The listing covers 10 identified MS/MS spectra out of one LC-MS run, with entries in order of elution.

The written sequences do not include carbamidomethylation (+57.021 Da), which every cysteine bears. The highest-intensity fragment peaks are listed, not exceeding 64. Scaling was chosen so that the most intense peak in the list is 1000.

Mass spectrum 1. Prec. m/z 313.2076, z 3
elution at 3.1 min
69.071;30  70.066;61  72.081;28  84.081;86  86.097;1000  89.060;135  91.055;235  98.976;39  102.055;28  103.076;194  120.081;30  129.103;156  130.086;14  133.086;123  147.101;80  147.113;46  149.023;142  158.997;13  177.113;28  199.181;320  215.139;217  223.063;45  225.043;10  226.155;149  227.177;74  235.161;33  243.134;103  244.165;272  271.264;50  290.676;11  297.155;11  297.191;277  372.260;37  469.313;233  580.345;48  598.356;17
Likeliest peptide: LILEPKPK (99%)
Chemical formula: C45H80N10O11
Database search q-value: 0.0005
Stretches of unproven order: none
Fragment annotation:
mz,ion
70.066,immonium P
84.081,immonium K-NH3
86.097,immonium L/I
102.055,immonium E
129.103,y1-H2O
130.086,y1-NH3
147.113,y1
199.181,a2
215.139,int LE-CO
226.155,y2-H2O
227.177,b2
235.161,y4^2
243.134,int LE
244.165,y2
290.676,y5-H2O^2
372.260,y3
469.313,y4
580.345,y5-H2O
598.356,y5

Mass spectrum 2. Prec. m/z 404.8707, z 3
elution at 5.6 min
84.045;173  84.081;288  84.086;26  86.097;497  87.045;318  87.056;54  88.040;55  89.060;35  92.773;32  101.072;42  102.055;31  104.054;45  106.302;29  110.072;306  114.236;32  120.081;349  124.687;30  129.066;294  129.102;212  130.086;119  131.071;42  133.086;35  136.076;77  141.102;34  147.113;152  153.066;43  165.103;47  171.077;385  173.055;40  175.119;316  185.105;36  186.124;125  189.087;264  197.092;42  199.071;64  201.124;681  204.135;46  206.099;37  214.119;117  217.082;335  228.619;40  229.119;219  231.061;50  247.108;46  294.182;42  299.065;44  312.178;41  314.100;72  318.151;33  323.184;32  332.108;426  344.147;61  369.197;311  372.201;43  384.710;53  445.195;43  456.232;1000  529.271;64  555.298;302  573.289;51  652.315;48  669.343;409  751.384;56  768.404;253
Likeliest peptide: TDDIVNVSGHR (99%)
Chemical formula: C49H81N17O19
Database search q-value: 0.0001
Stretches of unproven order: T1-D2
Fragment annotation:
mz,ion
86.097,immonium L/I
87.056,immonium N
88.040,immonium D
110.072,immonium H
175.119,y1
185.105,y3^2
186.124,int VN-CO
189.087,a2
199.071,b2-H2O
201.124,int DI-CO
214.119,int VN
217.082,b2
228.619,y4^2
229.119,int DI
231.061,int DD
312.178,y2
314.100,b3-H2O
332.108,b3
344.147,int DDI
369.197,y3
384.710,y7^2
445.195,b4
456.232,y4
555.298,y5
652.315,y6-NH3
669.343,y6
751.384,y7-NH3

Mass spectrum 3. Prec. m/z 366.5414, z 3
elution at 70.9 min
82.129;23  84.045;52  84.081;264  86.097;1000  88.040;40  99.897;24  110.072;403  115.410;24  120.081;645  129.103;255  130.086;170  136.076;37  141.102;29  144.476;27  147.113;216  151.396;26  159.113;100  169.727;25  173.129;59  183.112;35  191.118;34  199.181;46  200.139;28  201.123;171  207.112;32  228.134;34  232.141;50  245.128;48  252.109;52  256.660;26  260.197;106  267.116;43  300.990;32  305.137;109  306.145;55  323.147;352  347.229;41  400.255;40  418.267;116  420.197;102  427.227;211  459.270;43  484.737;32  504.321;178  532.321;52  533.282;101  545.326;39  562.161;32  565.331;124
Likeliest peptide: HNAPIFASLK (99%)
Chemical formula: C51H80N14O13
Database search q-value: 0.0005
Stretches of unproven order: H1-N2
Fragment annotation:
mz,ion
84.081,immonium K-NH3
86.097,immonium L/I
110.072,immonium H
120.081,immonium F
129.103,y1-H2O
130.086,y1-NH3
147.113,y1
201.123,y4-NH3^2
252.109,b2
260.197,y2
305.137,b3-H2O
306.145,int FAS
323.147,b3
347.229,y3
400.255,y4-H2O
418.267,y4
420.197,b4
533.282,b5
565.331,y5

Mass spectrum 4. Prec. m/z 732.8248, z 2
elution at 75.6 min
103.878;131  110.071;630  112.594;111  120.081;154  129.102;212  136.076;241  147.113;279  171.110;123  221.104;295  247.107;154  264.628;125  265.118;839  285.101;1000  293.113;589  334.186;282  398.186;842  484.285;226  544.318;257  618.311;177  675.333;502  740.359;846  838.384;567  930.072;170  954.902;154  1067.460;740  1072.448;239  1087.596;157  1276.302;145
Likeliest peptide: M(ox)HIPDDPGFYEK (90%)
Chemical formula: C66H93N15O21S
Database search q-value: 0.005
Stretches of unproven order: M1-H2, P4-D6, P7-E11
Fragment annotation:
mz,ion
110.071,immonium H
120.081,immonium F
129.102,y1-H2O
136.076,immonium Y
147.113,y1
221.104,b2-CH4SO
265.118,int YE-CO
285.101,b2
293.113,int YE
334.186,b3-CH4SO
398.186,b3
740.359,y6
1067.460,y9

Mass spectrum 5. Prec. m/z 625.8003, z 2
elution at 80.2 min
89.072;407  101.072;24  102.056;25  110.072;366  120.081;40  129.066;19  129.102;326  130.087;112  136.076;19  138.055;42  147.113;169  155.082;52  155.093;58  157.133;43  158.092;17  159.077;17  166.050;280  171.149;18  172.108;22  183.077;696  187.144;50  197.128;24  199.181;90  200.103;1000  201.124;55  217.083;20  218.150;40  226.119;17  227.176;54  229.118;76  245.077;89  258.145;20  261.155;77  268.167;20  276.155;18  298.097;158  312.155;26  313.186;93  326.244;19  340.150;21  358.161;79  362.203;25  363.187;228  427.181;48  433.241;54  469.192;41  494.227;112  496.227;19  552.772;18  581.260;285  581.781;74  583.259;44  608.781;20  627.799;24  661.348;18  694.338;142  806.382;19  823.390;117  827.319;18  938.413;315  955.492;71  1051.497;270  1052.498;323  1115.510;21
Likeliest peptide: AQLDELSMSEK (99%)
Chemical formula: C51H87N13O21S
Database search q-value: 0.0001
Stretches of unproven order: A1-Q2
Fragment annotation:
mz,ion
101.072,immonium Q
102.056,immonium E
129.102,y1-H2O
130.087,y1-NH3
147.113,y1
172.108,a2
183.077,b2-NH3
200.103,b2
201.124,int LS
217.083,int SE
229.118,int LD
245.077,int DE
258.145,y2-H2O
276.155,y2
313.186,b3
340.150,int LDE-H2O
358.161,int LDE
363.187,y3
494.227,y4
581.260,y5
694.338,y6
823.390,y7
938.413,y8
1051.497,y9
1052.498,y9 M+1
Probably mixed in: HCFFIDATNK/2 at m/z 626.79, with y2 261.155, b2 298.097, y3 362.203, y4 433.241, y6 661.348, y8 955.492

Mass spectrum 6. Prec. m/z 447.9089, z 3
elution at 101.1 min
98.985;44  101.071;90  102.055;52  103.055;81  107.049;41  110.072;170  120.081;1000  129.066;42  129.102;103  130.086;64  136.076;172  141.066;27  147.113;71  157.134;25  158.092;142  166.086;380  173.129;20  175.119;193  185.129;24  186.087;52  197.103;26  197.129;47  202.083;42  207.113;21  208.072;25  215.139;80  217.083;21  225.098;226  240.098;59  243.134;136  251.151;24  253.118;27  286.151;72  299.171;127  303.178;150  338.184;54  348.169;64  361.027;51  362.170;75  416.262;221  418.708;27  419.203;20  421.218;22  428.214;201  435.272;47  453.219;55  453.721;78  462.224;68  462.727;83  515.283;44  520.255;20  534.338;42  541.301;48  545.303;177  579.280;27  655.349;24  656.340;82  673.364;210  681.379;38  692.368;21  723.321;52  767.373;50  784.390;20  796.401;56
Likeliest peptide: NALELQQEIQR (99%)
Chemical formula: C56H96N18O20
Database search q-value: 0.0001
Stretches of unproven order: N1-A2
Fragment annotation:
mz,ion
101.071,immonium Q
102.055,immonium E
158.092,a2
175.119,y1
186.087,b2
286.151,y2-NH3
299.171,b3
303.178,y2
416.262,y3
428.214,b4
541.301,b5
545.303,y4
655.349,y5-H2O
656.340,y5-NH3
673.364,y5
784.390,y6-NH3
Probably mixed in: VDM(ox)VIFR/2 at m/z 448.24, with y3 435.272, y4 534.338, y5 681.379, y6 796.401

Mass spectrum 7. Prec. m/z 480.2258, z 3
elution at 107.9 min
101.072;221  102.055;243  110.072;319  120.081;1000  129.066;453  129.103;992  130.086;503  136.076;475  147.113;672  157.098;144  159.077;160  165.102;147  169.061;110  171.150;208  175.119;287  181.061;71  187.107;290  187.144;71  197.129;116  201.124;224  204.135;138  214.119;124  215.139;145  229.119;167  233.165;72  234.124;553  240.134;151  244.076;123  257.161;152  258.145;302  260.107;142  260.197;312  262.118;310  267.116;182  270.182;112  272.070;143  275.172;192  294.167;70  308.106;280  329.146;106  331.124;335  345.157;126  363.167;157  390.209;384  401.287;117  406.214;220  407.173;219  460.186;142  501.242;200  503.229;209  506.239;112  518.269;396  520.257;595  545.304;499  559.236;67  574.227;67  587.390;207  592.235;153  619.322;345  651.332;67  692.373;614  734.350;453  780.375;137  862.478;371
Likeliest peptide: NFTGGDLDVNMQK (99%)
Chemical formula: C60H95N17O22S
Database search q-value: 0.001
Stretches of unproven order: N1-F2, G4-D6
Fragment annotation:
mz,ion
101.072,immonium Q
120.081,immonium F
129.103,y1-H2O
130.086,y1-NH3
147.113,y1
234.124,a2
257.161,y2-H2O
258.145,y2-NH3
262.118,b2
275.172,y2
329.146,int DVN
331.124,int TGGD
345.157,b3-H2O
363.167,b3
406.214,y3
460.186,b5-NH3
501.242,y9-H2O^2
503.229,y4-NH3
520.257,y4
574.227,b6-H2O
592.235,b6
619.322,y5
734.350,y6

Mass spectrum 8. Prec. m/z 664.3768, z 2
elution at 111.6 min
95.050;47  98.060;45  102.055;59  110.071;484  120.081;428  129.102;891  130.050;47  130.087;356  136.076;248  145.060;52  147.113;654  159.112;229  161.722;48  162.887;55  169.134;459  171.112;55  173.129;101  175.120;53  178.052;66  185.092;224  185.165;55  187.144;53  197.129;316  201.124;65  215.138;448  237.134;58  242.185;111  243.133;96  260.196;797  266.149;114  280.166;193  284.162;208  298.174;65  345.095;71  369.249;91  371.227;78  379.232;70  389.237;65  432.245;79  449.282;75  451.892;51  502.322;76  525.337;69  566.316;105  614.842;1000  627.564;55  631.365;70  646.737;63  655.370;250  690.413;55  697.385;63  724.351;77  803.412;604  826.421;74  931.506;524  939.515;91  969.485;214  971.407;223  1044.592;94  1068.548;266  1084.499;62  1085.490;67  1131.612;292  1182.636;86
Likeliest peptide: VPSLKGDELELK (99%)
Chemical formula: C59H102N14O20
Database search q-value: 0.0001
Stretches of unproven order: G6-D7
Fragment annotation:
mz,ion
102.055,immonium E
129.102,y1-H2O
130.087,y1-NH3
147.113,y1
169.134,a2
173.129,int SL-CO
185.092,int PS
197.129,b2
201.124,int SL
215.138,int EL-CO
242.185,y2-H2O
243.133,int EL
260.196,y2
266.149,b3-H2O
280.166,int PSL-H2O
284.162,b3
298.174,int PSL
371.227,y3-H2O
379.232,b4-H2O
389.237,y3
502.322,y4
525.337,b5
566.316,y10^2
614.842,y11^2
631.365,y5
655.370,parent-H2O^2
697.385,b7
803.412,y7
826.421,b8
931.506,y8
939.515,b9
1044.592,y9
1068.548,b10
1131.612,y10

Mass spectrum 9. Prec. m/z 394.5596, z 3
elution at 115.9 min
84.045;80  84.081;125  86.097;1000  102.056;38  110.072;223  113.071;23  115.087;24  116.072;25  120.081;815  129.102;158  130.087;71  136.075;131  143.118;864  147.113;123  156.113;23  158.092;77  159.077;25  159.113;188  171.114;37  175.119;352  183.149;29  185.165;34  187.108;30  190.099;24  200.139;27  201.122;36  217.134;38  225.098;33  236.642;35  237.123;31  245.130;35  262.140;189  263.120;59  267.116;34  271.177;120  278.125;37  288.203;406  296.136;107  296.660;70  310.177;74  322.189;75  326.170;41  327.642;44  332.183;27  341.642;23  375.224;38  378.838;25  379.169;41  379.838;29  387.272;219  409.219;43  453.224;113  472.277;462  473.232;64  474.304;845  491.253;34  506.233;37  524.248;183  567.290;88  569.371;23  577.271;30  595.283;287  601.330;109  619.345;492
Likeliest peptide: ASHIDALSVLR (99%)
Chemical formula: C51H88N16O16
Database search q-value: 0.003
Stretches of unproven order: A1-S2
Fragment annotation:
mz,ion
86.097,immonium L/I
110.072,immonium H
158.092,y1-NH3
159.077,b2
159.113,int SV-CO
175.119,y1
187.108,int SV
201.122,int LS
225.098,int SH
271.177,y2-NH3
278.125,b3-H2O
288.203,y2
296.136,b3
387.272,y3
409.219,b4
474.304,y4
506.233,b5-H2O
524.248,b5
567.290,a6
577.271,b6-H2O
595.283,b6

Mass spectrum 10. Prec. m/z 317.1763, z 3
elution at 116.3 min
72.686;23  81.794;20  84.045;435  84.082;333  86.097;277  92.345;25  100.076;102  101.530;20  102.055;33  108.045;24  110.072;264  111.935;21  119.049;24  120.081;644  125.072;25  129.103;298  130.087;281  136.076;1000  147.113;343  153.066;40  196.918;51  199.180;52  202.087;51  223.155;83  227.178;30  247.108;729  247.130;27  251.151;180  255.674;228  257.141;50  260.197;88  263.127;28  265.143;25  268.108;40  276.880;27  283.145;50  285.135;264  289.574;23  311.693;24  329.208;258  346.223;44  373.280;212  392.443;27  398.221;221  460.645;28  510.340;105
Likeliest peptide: EYFHLLK (99%)
Chemical formula: C47H68N10O11
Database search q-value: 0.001
Stretches of unproven order: E1-Y2
Fragment annotation:
mz,ion
84.045,immonium E-H2O
84.082,immonium K-NH3
86.097,immonium L/I
102.055,a1
110.072,immonium H
120.081,immonium F
129.103,y1-H2O
130.087,y1-NH3
136.076,immonium Y
147.113,y1
199.180,int LL-CO
223.155,int HL-CO
227.178,int LL
251.151,int HL
255.674,y4^2
257.141,int FH-CO
260.197,y2
285.135,int FH
329.208,y5^2
373.280,y3
398.221,int FHL
510.340,y4

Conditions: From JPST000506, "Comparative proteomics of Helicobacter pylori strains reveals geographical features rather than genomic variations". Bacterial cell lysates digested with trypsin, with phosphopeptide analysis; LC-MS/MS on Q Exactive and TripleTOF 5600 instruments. Conditions of this sample: organism: Helicobacter pylori. The proteins had been digested by trypsin.